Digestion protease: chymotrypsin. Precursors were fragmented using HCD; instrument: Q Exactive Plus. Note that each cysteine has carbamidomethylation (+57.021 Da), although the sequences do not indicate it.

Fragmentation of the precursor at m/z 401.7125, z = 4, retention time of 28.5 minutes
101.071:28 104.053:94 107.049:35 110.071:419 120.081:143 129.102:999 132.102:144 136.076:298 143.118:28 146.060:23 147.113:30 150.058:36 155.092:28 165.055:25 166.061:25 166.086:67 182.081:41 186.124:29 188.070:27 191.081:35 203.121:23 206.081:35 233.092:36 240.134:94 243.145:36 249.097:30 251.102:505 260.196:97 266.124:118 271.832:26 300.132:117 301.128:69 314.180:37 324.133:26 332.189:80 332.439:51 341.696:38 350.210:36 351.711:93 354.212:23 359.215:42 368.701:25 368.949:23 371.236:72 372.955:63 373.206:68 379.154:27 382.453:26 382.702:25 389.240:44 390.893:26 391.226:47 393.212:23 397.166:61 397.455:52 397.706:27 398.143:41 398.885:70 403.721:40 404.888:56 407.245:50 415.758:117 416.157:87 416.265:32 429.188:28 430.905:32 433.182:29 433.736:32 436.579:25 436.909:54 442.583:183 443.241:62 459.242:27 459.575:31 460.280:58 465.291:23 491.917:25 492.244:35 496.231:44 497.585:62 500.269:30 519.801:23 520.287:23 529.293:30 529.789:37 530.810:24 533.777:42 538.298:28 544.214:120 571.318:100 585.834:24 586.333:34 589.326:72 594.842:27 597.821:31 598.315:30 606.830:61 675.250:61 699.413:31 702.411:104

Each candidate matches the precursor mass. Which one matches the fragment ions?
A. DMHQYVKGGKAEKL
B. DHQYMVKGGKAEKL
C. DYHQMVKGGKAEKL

It is C, DYHQMVKGGKAEKL.

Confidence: 99%
Peak identities:
* 132.102 = y1
* 260.196 = y2
* 389.240 = y3
* 460.280 = y4
* 702.411 = y7
* 351.711 = y7^2
* 415.758 = y8^2
* 465.291 = y9^2
* 530.810 = y10^2
* 354.212 = y10^3
* 594.842 = y11^2
* 442.583 = y12^3
* 332.189 = y12^4
* 372.955 = y13^4
* 416.157 = b3
* 544.214 = b4
* 675.250 = b5
* 407.245 = y8-17^2
* 585.834 = y11-18^2
* 586.333 = y11-17^2
* 398.143 = b3-18
* 379.154 = b6-17^2
* 251.102 = a2
* 397.455 = p-17^4
* 186.124 = internal-KG
* 243.145 = internal-KGG
* 266.124 = internal-HQ
* 301.128 = internal-YH
* 314.180 = internal-GGKA
* 397.166 = internal-HQM
* 429.188 = internal-YHQ
* 496.231 = internal-HQMV
* 101.071 = immonium Q
* 104.053 = immonium M
* 110.071 = immonium H
* 136.076 = immonium Y
* 332.439 = y12^4 isotope
* 373.206 = y13^4 isotope
* 397.706 = p-17^4 isotope